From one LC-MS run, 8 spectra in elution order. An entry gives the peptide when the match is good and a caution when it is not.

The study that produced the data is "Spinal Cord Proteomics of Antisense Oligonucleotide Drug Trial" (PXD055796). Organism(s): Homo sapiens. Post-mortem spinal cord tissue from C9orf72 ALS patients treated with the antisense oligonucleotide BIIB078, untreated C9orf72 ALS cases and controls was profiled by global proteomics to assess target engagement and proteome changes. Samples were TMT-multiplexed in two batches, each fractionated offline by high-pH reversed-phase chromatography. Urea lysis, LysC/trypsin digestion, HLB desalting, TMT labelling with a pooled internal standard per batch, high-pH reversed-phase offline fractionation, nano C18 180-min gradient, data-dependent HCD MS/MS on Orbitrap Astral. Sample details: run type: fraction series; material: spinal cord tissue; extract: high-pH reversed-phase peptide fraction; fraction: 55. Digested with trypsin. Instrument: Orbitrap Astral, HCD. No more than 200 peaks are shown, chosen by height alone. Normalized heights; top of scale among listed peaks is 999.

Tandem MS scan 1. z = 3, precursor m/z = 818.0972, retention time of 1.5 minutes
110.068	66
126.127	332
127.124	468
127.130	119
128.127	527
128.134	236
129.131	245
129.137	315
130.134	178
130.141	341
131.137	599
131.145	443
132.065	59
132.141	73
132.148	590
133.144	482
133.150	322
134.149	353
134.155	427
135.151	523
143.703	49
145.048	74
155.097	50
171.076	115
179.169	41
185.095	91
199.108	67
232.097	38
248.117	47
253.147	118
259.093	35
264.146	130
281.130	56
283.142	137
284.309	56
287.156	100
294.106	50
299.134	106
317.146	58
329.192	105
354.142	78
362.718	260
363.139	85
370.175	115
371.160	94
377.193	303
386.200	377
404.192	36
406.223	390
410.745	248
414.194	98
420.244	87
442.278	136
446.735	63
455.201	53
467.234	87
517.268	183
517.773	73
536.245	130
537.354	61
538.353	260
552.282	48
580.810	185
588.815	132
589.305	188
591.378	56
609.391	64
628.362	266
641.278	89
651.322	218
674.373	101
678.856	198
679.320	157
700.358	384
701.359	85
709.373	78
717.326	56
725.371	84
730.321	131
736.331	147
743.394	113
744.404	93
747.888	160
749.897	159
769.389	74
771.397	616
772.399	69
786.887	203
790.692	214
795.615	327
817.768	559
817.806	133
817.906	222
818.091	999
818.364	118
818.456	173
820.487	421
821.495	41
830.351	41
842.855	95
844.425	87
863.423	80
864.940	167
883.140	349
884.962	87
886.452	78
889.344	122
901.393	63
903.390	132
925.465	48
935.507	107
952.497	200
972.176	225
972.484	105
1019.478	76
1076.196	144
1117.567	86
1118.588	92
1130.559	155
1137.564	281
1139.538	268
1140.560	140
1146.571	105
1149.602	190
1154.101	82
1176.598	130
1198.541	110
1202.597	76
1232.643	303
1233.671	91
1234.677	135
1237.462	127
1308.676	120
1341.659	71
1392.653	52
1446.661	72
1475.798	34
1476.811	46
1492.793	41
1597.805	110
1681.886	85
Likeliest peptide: (+304.21)-HEEAPGHRPTTN(+0.98)PNASK(+304.21) (likely); (+304.21)-HEEAPGHR(+0.98)PTTNPNASK(+304.21) (long shot)
The fragments leave the site open.
Matched peaks (best match): 126.127 (reporter ion) | 127.124 (reporter ion) | 127.130 (reporter ion) | 128.127 (reporter ion) | 128.134 (reporter ion) | 129.131 (reporter ion) | 129.137 (reporter ion) | 130.134 (reporter ion) | 130.141 (reporter ion) | 131.137 (reporter ion) | 131.145 (reporter ion) | 132.141 (reporter ion) | 132.148 (reporter ion) | 133.144 (reporter ion) | 133.150 (reporter ion) | 134.149 (reporter ion) | 134.155 (reporter ion) | 135.151 (reporter ion) | 283.142 (PNA internal) | 370.175 (PNAS internal) | 377.193 (b4-H2O++) | 386.200 (b4++) | 410.745 (y5++) | 442.278 (b1) | 538.353 (y2) | 591.378 (y3-H2O) | 609.391 (y3) | 700.358 (b3) | 701.359 (b3 M+1) | 771.397 (b4) | 772.399 (b4 M+1) | 820.487 (y5) | 821.495 (y5 M+1) | 925.465 (b6) | 935.507 (y6) | 1234.677 (y9) | 1681.886 (y13)

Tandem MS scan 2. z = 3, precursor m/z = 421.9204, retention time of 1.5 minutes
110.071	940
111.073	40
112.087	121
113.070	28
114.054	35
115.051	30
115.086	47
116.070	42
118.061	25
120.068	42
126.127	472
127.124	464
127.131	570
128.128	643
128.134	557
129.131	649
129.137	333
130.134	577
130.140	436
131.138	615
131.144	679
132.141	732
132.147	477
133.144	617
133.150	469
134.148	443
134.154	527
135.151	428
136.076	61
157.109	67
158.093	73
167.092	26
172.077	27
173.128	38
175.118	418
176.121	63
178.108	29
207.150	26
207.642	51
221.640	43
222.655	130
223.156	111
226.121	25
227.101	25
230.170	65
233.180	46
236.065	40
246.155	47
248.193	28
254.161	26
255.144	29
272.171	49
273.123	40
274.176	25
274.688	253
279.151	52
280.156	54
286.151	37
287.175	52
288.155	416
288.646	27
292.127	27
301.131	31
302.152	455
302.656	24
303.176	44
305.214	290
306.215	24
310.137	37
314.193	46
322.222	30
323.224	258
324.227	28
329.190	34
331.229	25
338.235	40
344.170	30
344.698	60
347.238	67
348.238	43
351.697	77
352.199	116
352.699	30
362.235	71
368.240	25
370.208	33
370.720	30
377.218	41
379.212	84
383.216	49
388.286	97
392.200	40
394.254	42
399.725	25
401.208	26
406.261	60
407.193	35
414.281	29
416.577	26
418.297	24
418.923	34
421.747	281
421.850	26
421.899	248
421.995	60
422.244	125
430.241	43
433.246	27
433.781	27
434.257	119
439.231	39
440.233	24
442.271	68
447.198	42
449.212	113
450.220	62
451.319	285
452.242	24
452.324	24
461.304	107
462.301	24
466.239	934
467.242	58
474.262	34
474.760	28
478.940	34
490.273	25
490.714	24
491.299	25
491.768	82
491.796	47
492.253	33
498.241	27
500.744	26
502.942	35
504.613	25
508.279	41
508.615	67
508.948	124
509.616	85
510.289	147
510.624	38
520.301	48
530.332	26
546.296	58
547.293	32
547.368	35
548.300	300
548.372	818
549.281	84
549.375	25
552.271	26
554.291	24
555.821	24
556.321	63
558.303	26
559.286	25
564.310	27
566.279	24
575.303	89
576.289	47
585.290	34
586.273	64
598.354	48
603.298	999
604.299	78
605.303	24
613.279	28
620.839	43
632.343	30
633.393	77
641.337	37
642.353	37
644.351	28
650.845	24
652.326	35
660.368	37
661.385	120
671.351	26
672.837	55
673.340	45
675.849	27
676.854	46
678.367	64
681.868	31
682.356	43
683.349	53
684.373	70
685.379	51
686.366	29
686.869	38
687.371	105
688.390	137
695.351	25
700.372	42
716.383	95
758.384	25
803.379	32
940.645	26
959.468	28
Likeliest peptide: RPPDHIPK(+304.21) (very likely)
Precursor error: -2.1 ppm | Backbone bonds with an ion: 5 of 7 | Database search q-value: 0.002
Matched peaks: 110.071 (imm(H)) | 111.073 (imm(H) M+1) | 112.087 (imm(R-NH3)) | 126.127 (reporter ion) | 127.124 (reporter ion) | 127.131 (reporter ion) | 128.128 (reporter ion) | 128.134 (reporter ion) | 129.131 (reporter ion) | 129.137 (reporter ion) | 130.134 (reporter ion) | 130.140 (reporter ion) | 131.138 (reporter ion) | 131.144 (reporter ion) | 132.141 (reporter ion) | 132.147 (reporter ion) | 133.144 (reporter ion) | 133.150 (reporter ion) | 134.148 (reporter ion) | 134.154 (reporter ion) | 135.151 (reporter ion) | 254.161 (b2) | 274.688 (y2++) | 302.152 (b5++) | 302.656 (b5++ M+1) | 305.214 (intact tag) | 306.215 (intact tag M+1) | 310.137 (PPD internal) | 331.229 (y3++) | 447.198 (PPDH internal) | 449.212 (b4-NH3) | 450.220 (b4-NH3 M+1) | 451.319 (y1) | 452.324 (y1 M+1) | 466.239 (b4) | 467.242 (b4 M+1) | 548.372 (y2) | 549.375 (y2 M+1) | 575.303 (a5) | 585.290 (b5-H2O) | 586.273 (b5-NH3) | 603.298 (b5) | 604.299 (b5 M+1) | 605.303 (b5 M+2) | 688.390 (a6) | 716.383 (b6)

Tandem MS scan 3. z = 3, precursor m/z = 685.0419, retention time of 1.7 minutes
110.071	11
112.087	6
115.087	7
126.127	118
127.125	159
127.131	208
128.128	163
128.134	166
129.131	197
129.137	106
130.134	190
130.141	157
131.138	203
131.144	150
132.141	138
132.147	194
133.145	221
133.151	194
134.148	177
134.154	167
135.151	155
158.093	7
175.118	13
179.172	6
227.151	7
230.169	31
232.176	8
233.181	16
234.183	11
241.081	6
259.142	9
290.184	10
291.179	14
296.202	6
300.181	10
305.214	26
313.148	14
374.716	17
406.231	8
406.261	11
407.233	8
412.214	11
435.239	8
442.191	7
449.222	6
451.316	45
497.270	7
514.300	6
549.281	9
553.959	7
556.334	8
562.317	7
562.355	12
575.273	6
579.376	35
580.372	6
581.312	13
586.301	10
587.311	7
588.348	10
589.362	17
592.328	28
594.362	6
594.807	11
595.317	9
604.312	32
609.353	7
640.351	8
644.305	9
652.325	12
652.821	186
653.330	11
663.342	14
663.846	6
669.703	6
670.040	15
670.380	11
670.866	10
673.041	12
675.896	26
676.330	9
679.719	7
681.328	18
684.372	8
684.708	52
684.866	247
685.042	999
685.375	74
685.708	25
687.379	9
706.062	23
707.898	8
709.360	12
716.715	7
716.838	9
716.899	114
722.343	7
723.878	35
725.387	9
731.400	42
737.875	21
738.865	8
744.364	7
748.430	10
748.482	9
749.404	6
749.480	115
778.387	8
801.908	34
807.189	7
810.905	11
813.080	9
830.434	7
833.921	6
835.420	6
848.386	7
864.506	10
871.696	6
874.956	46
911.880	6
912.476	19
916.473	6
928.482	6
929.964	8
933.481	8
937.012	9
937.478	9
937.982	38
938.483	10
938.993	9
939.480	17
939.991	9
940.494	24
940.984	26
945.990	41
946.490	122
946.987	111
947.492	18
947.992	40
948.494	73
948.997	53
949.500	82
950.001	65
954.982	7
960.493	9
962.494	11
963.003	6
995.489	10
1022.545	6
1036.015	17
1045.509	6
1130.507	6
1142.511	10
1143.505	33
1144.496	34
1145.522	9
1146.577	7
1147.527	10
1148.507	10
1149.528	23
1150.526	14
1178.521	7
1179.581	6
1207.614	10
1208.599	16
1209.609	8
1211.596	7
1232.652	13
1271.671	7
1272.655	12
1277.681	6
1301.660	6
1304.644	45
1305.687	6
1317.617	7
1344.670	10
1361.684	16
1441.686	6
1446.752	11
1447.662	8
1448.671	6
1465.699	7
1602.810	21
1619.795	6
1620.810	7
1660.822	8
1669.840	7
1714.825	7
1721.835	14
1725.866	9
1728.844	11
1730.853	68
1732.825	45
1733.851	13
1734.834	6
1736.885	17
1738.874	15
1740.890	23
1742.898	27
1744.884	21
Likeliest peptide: (+304.21)-TGERPSQEN(+0.98)GIQK(+304.21) (near certain)
Precursor error: -2.8 ppm | Backbone bonds with an ion: 9 of 12 | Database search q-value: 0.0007
Matched peaks: 112.087 (imm(R-NH3)) | 126.127 (reporter ion) | 127.125 (reporter ion) | 127.131 (reporter ion) | 128.128 (reporter ion) | 128.134 (reporter ion) | 129.131 (reporter ion) | 129.137 (reporter ion) | 130.134 (reporter ion) | 130.141 (reporter ion) | 131.138 (reporter ion) | 131.144 (reporter ion) | 132.141 (reporter ion) | 132.147 (reporter ion) | 133.145 (reporter ion) | 133.151 (reporter ion) | 134.148 (reporter ion) | 134.154 (reporter ion) | 135.151 (reporter ion) | 305.214 (intact tag) | 313.148 (PSQ internal) | 374.716 (b4++) | 406.261 (b1) | 442.191 (PSQE internal) | 451.316 (y1) | 497.270 (y6++) | 562.355 (y2-NH3) | 579.376 (y2) | 586.301 (b8-H2O++) | 592.328 (b3) | 595.317 (b8++) | 644.305 (b9-NH3++) | 652.821 (b9++) | 681.328 (b10++) | 685.042 (prec+++) | 685.375 (prec+++ M+1) | 685.708 (prec+++ M+2) | 731.400 (y10++) | 737.875 (b11++) | 748.430 (b4) | 749.480 (y4) | 801.908 (b12++) | 864.506 (y5) | 1304.644 (b9) | 1305.687 (y9) | 1361.684 (b10) | 1602.810 (b12)

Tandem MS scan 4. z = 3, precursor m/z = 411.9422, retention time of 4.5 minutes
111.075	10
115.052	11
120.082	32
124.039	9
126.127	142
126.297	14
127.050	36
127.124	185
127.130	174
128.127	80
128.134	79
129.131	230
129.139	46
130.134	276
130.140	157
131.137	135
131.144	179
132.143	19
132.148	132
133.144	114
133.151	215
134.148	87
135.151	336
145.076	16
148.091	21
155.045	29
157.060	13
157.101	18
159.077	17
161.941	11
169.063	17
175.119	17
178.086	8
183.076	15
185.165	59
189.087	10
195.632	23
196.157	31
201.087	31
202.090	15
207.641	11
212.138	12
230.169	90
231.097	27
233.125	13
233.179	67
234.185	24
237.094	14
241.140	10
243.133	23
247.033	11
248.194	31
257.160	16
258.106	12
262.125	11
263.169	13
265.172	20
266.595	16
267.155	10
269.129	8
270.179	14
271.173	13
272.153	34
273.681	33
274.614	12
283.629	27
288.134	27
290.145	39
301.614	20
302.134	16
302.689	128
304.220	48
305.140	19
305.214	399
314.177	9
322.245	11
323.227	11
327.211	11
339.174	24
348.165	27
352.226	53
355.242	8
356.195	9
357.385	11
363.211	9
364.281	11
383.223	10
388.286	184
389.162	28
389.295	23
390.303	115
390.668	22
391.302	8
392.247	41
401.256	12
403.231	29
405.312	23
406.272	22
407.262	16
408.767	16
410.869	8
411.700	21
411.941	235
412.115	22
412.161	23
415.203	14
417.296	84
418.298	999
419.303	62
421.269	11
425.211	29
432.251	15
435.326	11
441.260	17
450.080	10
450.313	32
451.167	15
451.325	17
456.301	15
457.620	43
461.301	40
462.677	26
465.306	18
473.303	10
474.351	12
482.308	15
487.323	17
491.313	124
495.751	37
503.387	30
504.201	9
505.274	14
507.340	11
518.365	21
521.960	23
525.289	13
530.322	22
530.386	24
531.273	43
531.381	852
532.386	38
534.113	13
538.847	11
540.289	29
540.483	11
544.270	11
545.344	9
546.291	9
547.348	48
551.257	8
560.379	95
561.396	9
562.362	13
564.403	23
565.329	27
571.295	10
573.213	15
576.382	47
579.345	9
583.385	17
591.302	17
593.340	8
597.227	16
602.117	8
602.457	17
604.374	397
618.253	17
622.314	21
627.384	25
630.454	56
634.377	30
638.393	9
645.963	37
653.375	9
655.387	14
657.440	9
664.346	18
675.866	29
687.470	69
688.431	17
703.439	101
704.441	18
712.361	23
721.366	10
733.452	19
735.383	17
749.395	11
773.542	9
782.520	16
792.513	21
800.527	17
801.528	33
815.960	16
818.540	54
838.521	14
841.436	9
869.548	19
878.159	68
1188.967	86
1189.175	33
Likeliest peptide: unidentified

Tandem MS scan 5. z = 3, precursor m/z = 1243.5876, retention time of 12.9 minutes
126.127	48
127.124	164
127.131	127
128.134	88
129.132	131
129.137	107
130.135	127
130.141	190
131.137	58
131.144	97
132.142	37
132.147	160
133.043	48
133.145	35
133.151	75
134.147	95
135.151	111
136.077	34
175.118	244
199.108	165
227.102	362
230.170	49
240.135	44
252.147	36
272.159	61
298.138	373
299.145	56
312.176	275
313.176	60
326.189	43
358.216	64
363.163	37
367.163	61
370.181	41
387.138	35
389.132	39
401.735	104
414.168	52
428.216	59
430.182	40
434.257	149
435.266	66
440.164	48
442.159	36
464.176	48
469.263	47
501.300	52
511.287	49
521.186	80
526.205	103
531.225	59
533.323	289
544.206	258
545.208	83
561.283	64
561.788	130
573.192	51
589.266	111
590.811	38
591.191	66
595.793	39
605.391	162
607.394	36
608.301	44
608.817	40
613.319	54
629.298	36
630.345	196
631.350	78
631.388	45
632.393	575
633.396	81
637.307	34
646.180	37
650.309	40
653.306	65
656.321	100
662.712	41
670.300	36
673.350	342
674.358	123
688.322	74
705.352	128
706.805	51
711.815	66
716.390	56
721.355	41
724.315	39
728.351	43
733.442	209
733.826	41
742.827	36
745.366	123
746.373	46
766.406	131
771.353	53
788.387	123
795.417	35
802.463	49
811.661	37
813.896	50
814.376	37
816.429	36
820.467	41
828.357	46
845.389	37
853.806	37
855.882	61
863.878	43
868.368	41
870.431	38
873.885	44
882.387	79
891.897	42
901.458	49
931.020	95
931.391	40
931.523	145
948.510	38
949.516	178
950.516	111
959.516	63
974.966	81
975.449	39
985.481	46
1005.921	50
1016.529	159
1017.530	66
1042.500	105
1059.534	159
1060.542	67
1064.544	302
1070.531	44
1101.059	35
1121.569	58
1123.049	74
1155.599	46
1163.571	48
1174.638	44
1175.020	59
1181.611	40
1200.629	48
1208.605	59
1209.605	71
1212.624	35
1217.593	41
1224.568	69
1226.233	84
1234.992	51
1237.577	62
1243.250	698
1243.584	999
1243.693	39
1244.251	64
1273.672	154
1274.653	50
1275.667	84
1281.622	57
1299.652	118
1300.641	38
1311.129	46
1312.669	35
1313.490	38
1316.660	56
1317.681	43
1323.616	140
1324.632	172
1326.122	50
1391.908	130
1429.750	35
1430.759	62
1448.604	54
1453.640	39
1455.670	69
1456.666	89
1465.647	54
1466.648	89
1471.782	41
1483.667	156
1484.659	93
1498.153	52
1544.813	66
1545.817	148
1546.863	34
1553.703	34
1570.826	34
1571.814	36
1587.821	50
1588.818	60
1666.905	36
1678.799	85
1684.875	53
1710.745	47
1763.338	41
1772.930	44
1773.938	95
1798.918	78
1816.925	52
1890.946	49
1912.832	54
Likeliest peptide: (+304.21)-EVVTSEDGSDC(+57.02)PEAMDLGTLSGIGTLDGFRHR picked at isotope +3 (very likely)
Backbone bonds with an ion: 13 of 31 | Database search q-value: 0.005
Matched peaks: 126.127 (reporter ion) | 127.124 (reporter ion) | 127.131 (reporter ion) | 128.134 (reporter ion) | 129.132 (reporter ion) | 129.137 (reporter ion) | 130.135 (reporter ion) | 130.141 (reporter ion) | 131.137 (reporter ion) | 131.144 (reporter ion) | 132.142 (reporter ion) | 132.147 (reporter ion) | 133.043 (imm(C(cam))) | 133.145 (reporter ion) | 133.151 (reporter ion) | 134.147 (reporter ion) | 135.151 (reporter ion) | 175.118 (y1) | 272.159 (LGT internal) | 298.138 (PEA internal) | 299.145 (PEA internal M+1) | 312.176 (y2) | 313.176 (y2 M+1) | 389.132 (SEDG internal) | 434.257 (b1) | 533.323 (b2) | 544.206 (PEAMD internal) | 545.208 (PEAMD internal M+1) | 632.393 (b3) | 633.396 (b3 M+1) | 733.442 (b4) | 802.463 (b5-H2O) | 820.467 (b5) | 931.523 (b6-H2O) | 949.516 (b6) | 950.516 (b6 M+1) | 1064.544 (b7) | 1121.569 (b8) | 1208.605 (b9) | 1209.605 (b9 M+1) | 1323.616 (b10) | 1453.640 (y27++) | 1465.647 (b11-H2O) | 1466.648 (b11-H2O M+1) | 1483.667 (b11) | 1484.659 (b11 M+1)

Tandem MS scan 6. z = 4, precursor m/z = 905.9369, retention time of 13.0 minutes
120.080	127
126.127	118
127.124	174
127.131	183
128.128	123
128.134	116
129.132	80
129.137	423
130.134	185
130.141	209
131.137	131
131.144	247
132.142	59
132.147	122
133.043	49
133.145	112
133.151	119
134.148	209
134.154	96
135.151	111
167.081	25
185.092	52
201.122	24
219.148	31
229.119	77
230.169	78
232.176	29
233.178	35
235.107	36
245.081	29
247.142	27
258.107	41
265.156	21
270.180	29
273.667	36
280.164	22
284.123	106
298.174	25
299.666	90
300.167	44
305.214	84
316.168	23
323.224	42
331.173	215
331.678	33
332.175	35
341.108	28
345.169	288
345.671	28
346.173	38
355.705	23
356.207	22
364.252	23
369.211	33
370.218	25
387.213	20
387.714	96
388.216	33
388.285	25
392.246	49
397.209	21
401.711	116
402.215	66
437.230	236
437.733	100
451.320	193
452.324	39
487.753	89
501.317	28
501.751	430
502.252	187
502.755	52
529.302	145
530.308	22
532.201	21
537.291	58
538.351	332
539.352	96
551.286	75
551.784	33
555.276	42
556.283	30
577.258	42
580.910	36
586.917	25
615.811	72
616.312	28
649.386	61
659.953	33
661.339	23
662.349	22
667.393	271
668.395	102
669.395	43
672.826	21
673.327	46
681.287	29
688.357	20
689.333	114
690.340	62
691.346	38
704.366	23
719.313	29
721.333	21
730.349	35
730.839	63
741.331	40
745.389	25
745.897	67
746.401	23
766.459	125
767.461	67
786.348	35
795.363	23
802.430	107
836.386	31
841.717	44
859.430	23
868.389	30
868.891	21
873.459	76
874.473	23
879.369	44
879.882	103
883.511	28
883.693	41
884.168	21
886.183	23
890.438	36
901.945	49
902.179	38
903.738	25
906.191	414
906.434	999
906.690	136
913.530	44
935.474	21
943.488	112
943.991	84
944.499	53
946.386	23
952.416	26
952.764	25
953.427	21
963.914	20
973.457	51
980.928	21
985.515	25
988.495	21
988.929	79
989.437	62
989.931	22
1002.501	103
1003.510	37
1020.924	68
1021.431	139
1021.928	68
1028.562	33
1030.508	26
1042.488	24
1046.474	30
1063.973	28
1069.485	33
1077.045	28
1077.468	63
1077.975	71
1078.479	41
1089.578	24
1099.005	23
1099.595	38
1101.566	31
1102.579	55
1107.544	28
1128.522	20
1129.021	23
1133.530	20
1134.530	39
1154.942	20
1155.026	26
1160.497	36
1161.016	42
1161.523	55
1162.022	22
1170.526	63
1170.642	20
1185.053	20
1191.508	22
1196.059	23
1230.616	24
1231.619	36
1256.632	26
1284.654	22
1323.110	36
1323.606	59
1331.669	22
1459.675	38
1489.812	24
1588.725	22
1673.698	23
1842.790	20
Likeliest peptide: (+304.21)-SHC(+57.02)IAEVENDEM(+15.99)PADLPSLAADFVESK(+304.21) with a sodium ion in place of a proton (+21.982 Da) (unlocalised) (very likely)
Matched peaks: 120.080 (imm(F)) | 126.127 (reporter ion) | 127.124 (reporter ion) | 127.131 (reporter ion) | 128.128 (reporter ion) | 128.134 (reporter ion) | 129.132 (reporter ion) | 129.137 (reporter ion) | 130.134 (reporter ion) | 130.141 (reporter ion) | 131.137 (reporter ion) | 131.144 (reporter ion) | 132.142 (reporter ion) | 132.147 (reporter ion) | 133.043 (imm(C(cam))) | 133.145 (reporter ion) | 133.151 (reporter ion) | 134.148 (reporter ion) | 134.154 (reporter ion) | 135.151 (reporter ion) | 167.081 (PS-H2O internal) | 185.092 (PS internal) | 201.122 (SL internal) | 219.148 (FV-CO internal) | 229.119 (EV internal) | 247.142 (FV internal) | 258.107 (AAD internal) | 265.156 (b2++) | 280.164 (LPS-H2O internal) | 298.174 (LPS internal) | 305.214 (intact tag) | 345.169 (b3++) | 345.671 (b3++ M+1) | 364.252 (a1) | 369.211 (PSLA internal) | 392.246 (b1) | 401.711 (b4++) | 402.215 (b4++ M+1) | 437.230 (b5++) | 437.733 (b5++ M+1) | 451.320 (y1) | 452.324 (y1 M+1) | 501.317 (a2) | 501.751 (b6++) | 502.252 (b6++ M+1) | 502.755 (b6++ M+2) | 529.302 (b2) | 530.308 (b2 M+1) | 538.351 (y2) | 539.352 (y2 M+1) | 551.286 (b7++) | 551.784 (b7++ M+1) | 555.276 (PSLAAD internal) | 556.283 (PSLAAD internal M+1) | 615.811 (b8++) | 616.312 (b8++ M+1) | 649.386 (y3-H2O) | 661.339 (a3) | 667.393 (y3) | 668.395 (y3 M+1) | 669.395 (y3 M+2) | 672.826 (b9++) | 689.333 (b3) | 690.340 (b3 M+1) | 691.346 (b3 M+2) | 721.333 (b10-H2O++) | 730.349 (b10++) | 766.459 (y4) | 767.461 (y4 M+1) | 786.348 (b11-NH3++) | 802.430 (b4) | 868.389 (b12++) | 868.891 (b12++ M+1) | 873.459 (b5) | 913.530 (y5) | 943.488 (y15++) | 943.991 (y15++ M+1) | 944.499 (y15++ M+2) | 952.416 (b14++) | 1002.501 (b6) | 1003.510 (b6 M+1) | 1020.924 (b15++) | 1021.431 (b15++ M+1) | 1021.928 (b15++ M+2) | 1028.562 (y6) | 1077.468 (b16++) | 1077.975 (b16++ M+1) | 1078.479 (b16++ M+2) | 1099.595 (y7) | 1101.566 (b7) | 1160.497 (b18-H2O++) | 1161.016 (b18-NH3++) | 1161.523 (b18-NH3++ M+1) | 1162.022 (b18-NH3++ M+2) | 1170.642 (y8) | 1196.059 (y19++) | 1230.616 (b8) | 1231.619 (b8 M+1) | 1459.675 (b10) | 1588.725 (b11)

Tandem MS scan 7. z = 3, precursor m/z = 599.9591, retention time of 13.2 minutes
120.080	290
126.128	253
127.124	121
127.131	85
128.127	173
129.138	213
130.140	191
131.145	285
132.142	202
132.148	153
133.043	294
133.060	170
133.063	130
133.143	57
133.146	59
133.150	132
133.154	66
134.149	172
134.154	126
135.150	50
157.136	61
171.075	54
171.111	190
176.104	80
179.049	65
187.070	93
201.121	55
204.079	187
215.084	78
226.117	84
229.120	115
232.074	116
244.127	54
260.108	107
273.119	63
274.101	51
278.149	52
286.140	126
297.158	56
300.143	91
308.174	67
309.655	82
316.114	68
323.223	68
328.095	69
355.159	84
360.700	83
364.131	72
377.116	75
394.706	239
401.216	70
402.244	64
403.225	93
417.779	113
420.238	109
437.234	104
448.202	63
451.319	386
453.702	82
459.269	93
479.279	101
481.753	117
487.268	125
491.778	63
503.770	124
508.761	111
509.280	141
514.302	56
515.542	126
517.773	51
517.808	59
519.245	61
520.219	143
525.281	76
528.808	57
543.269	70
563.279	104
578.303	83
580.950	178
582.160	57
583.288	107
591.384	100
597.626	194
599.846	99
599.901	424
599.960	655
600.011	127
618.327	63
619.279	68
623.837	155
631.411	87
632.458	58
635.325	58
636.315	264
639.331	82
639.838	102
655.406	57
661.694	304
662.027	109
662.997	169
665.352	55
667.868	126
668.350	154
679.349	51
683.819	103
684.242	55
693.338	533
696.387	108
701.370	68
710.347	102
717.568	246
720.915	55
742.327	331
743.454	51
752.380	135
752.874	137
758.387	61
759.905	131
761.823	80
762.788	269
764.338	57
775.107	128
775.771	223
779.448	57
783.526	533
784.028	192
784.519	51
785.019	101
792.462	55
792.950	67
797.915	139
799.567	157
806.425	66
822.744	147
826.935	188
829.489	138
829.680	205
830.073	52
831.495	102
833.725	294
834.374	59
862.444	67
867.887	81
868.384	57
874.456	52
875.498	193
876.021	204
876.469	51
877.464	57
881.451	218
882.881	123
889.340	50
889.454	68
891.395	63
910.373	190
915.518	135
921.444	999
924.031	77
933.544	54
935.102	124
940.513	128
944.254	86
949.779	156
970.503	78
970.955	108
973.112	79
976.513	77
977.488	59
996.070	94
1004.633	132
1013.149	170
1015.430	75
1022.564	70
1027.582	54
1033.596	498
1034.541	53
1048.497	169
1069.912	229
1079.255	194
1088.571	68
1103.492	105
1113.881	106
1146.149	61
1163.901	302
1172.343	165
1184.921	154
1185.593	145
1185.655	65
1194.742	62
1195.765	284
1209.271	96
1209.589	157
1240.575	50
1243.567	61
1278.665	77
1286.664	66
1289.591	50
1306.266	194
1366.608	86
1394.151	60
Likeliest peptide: (+304.21)-DSEGIDIMLGVC(+57.02)AN (likely)
Matched peaks: 126.128 (reporter ion) | 127.124 (reporter ion) | 127.131 (reporter ion) | 128.127 (reporter ion) | 129.138 (reporter ion) | 130.140 (reporter ion) | 131.145 (reporter ion) | 132.142 (reporter ion) | 132.148 (reporter ion) | 133.043 (imm(C(cam))) | 133.143 (reporter ion) | 133.146 (reporter ion) | 133.150 (reporter ion) | 133.154 (reporter ion) | 134.149 (reporter ion) | 134.154 (reporter ion) | 135.150 (reporter ion) | 187.070 (y2-NH3) | 364.131 (y3) | 420.238 (b1) | 479.279 (a2) | 520.219 (y5) | 599.960 (prec+++) | 636.315 (b3) | 693.338 (b4) | 764.338 (y7) | 806.425 (b5) | 921.444 (b6) | 1034.541 (b7) | 1278.665 (b9)

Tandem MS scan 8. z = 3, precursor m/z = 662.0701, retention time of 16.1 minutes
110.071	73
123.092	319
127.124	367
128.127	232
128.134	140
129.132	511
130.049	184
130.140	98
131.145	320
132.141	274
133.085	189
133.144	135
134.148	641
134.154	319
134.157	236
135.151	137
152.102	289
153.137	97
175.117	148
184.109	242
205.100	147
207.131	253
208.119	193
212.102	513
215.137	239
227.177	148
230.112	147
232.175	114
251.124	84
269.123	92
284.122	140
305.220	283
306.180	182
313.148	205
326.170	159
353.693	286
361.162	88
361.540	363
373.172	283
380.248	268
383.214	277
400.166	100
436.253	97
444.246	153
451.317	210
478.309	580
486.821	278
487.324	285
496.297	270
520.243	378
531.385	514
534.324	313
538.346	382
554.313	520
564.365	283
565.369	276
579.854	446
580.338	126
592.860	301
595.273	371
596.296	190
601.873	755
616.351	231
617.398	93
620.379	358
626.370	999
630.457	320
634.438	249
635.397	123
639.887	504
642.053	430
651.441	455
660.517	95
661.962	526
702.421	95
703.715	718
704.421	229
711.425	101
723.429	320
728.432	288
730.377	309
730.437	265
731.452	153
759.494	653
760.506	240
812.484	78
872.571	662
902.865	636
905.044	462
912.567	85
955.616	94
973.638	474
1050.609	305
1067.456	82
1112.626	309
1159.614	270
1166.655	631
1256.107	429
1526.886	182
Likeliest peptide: (+304.21)-LLVELTQTMLSK(+304.21) (near certain)
Precursor error: -2.5 ppm | Backbone bonds with an ion: 8 of 11 | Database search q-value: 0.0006
Matched peaks: 127.124 (reporter ion) | 128.127 (reporter ion) | 128.134 (reporter ion) | 129.132 (reporter ion) | 130.140 (reporter ion) | 131.145 (reporter ion) | 132.141 (reporter ion) | 133.144 (reporter ion) | 134.148 (reporter ion) | 134.154 (reporter ion) | 134.157 (reporter ion) | 135.151 (reporter ion) | 451.317 (y1) | 531.385 (b2) | 538.346 (y2) | 630.457 (b3) | 651.441 (y3) | 759.494 (b4) | 872.571 (b5) | 955.616 (b6-H2O) | 973.638 (b6) | 1112.626 (y7)